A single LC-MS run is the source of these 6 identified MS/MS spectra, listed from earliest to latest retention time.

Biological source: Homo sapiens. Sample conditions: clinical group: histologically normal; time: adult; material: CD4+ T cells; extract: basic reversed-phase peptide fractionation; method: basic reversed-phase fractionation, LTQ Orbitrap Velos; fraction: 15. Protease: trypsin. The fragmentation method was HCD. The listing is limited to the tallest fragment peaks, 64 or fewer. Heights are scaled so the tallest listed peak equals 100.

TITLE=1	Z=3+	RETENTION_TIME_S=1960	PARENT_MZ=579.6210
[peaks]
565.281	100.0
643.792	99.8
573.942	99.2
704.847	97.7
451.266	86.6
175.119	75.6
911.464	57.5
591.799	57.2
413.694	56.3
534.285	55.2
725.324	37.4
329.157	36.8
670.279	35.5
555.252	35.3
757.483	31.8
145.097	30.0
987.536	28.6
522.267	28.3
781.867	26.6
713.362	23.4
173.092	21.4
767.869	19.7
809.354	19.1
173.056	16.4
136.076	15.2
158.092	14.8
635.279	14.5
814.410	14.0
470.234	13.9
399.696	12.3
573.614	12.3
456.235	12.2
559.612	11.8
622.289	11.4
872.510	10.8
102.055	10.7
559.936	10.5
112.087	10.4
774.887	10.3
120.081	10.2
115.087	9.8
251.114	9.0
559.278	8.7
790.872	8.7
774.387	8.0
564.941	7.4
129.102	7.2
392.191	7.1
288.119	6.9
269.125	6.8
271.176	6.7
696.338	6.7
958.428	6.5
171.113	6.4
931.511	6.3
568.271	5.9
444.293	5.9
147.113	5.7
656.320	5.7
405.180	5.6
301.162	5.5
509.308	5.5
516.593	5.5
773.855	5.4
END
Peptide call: (carb)-ERPEDRPTFDYLR [confident]
PTMs: carbamylation on the N-terminus | Molecular formula: C75H113N23O25 | Protein's organism: Homo sapiens | Precursor neutral mass: 1735.841 Da
Ion assignments:
175.119 y1
451.266 y3
713.362 y5
814.410 y6
911.464 y7
456.235 y7²⁺
534.285 y8²⁺
591.799 y9²⁺
656.320 y10²⁺
704.847 y11²⁺
470.234 y11³⁺
522.267 y12³⁺
173.056 b1
329.157 b2
555.252 b4
670.279 b5
413.694 b6²⁺
643.792 b10²⁺
725.324 b11²⁺
781.867 b12²⁺
158.092 y1-NH3
271.176 y2-NH3
696.338 y5-NH3
774.387 y12-NH3²⁺
269.125 b4-H2O²⁺
809.354 b6-NH3
405.180 b6-NH3²⁺
635.279 b10-NH3²⁺
301.162 a2
573.614 precursor-H2O³⁺
573.942 precursor-NH3³⁺
102.055 imm(E)
112.087 imm(R-NH3)
120.081 imm(F)
136.076 imm(Y)
774.887 y12-NH3²⁺ isotope

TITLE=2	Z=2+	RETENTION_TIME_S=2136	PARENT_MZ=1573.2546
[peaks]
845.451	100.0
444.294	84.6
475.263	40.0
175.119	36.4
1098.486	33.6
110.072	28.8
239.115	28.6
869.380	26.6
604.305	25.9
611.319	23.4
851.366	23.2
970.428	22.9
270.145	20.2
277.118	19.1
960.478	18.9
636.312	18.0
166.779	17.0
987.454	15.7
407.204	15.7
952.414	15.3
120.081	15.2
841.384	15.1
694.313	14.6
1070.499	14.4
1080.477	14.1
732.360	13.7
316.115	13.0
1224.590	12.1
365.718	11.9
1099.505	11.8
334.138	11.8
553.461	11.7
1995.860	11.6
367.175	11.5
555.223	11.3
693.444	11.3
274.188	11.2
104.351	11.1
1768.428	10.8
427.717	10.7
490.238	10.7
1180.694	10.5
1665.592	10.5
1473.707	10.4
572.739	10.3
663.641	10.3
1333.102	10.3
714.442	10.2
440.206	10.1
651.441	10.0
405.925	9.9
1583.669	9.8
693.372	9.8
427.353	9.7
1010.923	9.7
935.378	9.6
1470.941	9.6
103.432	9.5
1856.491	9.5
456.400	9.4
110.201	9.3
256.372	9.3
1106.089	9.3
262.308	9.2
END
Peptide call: FEGEPATHTQPGVQLQSNTYDLQESNVR [probable]
PTMs: none | Molecular formula: C134H205N39O49 | Protein's organism: Homo sapiens | Precursor neutral mass: 3144.495 Da
Ion assignments:
175.119 y1
274.188 y2
475.263 y4
604.305 y5
732.360 y6
845.451 y7
960.478 y8
1224.590 y10
277.118 b2
334.138 b3
869.380 b8
970.428 b9
1098.486 b10
851.366 b8-H2O
952.414 b9-H2O
1080.477 b10-H2O
841.384 a8
1070.499 a10
239.115 internal TH
270.145 internal PAT
316.115 internal EGE
367.175 internal HTQ
407.204 internal PATH
636.312 internal PATHTQ
110.072 imm(H)
120.081 imm(F)

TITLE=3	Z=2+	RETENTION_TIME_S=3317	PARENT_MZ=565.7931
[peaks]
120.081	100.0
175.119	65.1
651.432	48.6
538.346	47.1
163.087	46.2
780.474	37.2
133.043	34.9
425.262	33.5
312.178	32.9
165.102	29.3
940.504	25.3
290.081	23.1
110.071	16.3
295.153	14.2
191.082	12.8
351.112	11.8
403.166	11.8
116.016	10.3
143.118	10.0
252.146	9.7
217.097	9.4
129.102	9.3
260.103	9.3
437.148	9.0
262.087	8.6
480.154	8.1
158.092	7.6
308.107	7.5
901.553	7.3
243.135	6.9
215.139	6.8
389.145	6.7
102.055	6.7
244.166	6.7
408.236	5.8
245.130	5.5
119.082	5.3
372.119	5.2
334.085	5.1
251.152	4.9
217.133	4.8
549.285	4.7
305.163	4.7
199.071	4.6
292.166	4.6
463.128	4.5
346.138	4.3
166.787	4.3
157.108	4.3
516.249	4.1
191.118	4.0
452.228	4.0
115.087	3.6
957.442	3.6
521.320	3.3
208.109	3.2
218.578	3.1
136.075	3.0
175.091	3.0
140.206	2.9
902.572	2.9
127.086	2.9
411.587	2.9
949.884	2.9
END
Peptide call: (carb)-FC(cam)ELLIHR [confident]
PTMs: carbamylation on the N-terminus and carbamidomethylation on C2 | Molecular formula: C50H79N15O13S | Protein's organism: Homo sapiens | Precursor neutral mass: 1129.572 Da
Ion assignments:
175.119 y1
312.178 y2
425.262 y3
538.346 y4
651.432 y5
780.474 y6
940.504 y7
191.082 b1
351.112 b2
480.154 b3
157.108 y1-H2O
158.092 y1-NH3
295.153 y2-NH3
408.236 y3-NH3
521.320 y4-NH3
163.087 a1
215.139 internal EL-CO
243.135 internal EL
251.152 internal IH
262.087 internal C(cam)E-CO
290.081 internal C(cam)E
403.166 internal C(cam)EL
516.249 internal C(cam)ELL
102.055 imm(E)
110.071 imm(H)
120.081 imm(F)
133.043 imm(C(cam))

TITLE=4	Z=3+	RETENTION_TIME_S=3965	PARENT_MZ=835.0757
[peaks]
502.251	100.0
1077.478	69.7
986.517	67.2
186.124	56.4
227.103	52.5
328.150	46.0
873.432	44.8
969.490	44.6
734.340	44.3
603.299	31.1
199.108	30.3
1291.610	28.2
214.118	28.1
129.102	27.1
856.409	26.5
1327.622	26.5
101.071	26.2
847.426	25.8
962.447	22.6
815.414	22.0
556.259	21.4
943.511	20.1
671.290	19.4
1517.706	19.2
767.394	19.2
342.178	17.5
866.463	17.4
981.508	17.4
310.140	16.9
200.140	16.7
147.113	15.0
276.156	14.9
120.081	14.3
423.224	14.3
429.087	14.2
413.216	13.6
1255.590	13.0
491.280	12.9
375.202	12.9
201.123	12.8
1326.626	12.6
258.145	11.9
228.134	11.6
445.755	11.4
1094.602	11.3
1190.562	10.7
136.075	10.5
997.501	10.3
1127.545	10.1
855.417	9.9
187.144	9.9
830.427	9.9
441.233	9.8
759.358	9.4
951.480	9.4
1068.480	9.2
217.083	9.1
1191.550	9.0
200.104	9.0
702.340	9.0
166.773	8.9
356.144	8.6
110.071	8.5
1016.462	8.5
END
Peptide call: (carb)-KKDEESLIPETIDDLMTPEEK [confident]
PTMs: carbamylation on the N-terminus | Molecular formula: C106H175N25O42S | Protein's organism: Homo sapiens | Precursor neutral mass: 2502.205 Da
Ion assignments:
147.113 y1
276.156 y2
502.251 y4
603.299 y5
734.340 y6
847.426 y7
962.447 y8
1077.478 y9
1190.562 y10
1291.610 y11
1517.706 y13
759.358 y13²⁺
873.432 b7
986.517 b8
129.102 y1-H2O
258.145 y2-H2O
855.417 b7-H2O
856.409 b7-NH3
969.490 b8-NH3
199.108 internal TP
201.123 internal SL
217.083 internal ES
227.103 internal PE
310.140 internal PET-H2O
328.150 internal PET
356.144 internal PEE
441.233 internal IPET
556.259 internal PETID
671.290 internal PETIDD

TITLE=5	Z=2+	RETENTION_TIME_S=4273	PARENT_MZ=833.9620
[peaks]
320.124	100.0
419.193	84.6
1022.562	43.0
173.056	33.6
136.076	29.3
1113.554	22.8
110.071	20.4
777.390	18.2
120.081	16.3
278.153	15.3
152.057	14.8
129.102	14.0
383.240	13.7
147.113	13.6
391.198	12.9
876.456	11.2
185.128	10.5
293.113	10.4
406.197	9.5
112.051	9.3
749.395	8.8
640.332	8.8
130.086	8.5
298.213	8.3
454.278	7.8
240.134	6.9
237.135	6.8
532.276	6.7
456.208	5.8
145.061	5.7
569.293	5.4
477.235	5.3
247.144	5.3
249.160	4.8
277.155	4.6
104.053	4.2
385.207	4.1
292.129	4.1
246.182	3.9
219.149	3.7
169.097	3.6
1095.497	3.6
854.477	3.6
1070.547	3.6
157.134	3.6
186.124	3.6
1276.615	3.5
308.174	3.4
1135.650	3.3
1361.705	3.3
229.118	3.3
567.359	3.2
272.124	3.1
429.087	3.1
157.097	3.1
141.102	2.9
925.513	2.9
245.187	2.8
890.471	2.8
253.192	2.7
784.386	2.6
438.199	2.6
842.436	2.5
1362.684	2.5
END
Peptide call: (carb)-EFVLLPAASELAHVK [confident]
PTMs: carbamylation on the N-terminus | Molecular formula: C77H123N19O22 | Protein's organism: Homo sapiens | Precursor neutral mass: 1665.909 Da
Ion assignments:
147.113 y1
246.182 y2
383.240 y3
454.278 y4
567.359 y5
854.477 y8
925.513 y9
1022.562 y10
1135.650 y11
173.056 b1
320.124 b2
419.193 b3
532.276 b4
129.102 y1-H2O
130.086 y1-NH3
145.061 a1
292.129 a2
391.198 a3
141.102 internal PA-CO
157.134 internal LA-CO
169.097 internal PA
185.128 internal LA
219.149 internal FV-CO
237.135 internal HV
240.134 internal PAA
247.144 internal FV
308.174 internal AHV
456.208 internal PAASE
569.293 internal PAASEL
110.071 imm(H)
120.081 imm(F)

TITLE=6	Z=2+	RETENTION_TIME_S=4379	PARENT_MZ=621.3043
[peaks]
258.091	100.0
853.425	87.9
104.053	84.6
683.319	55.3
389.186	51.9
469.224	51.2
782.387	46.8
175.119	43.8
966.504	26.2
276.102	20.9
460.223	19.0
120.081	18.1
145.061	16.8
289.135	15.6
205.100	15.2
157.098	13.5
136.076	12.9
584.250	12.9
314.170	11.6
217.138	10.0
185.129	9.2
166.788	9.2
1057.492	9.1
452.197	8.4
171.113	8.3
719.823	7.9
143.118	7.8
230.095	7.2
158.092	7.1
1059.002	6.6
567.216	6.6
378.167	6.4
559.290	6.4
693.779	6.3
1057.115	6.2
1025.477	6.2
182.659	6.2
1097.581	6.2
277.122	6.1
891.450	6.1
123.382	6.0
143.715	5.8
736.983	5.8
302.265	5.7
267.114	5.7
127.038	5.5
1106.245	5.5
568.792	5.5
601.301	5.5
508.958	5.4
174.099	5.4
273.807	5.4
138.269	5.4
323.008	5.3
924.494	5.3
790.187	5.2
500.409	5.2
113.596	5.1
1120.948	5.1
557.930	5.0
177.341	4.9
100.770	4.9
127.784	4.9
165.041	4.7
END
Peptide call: (carb)-TMLAVVDYMR [confident]
PTMs: carbamylation on the N-terminus | Molecular formula: C53H88N14O16S2 | Protein's organism: Homo sapiens | Precursor neutral mass: 1240.594 Da
Ion assignments:
175.119 y1
469.224 y3
584.250 y4
683.319 y5
782.387 y6
853.425 y7
966.504 y8
145.061 b1
276.102 b2
389.186 b3
460.223 b4
559.290 b5
158.092 y1-NH3
289.135 y2-NH3
452.197 y3-NH3
258.091 b2-H2O
143.118 internal AV-CO
171.113 internal AV
185.129 internal LA
314.170 internal VVD
378.167 internal VDY
104.053 imm(M)
136.076 imm(Y)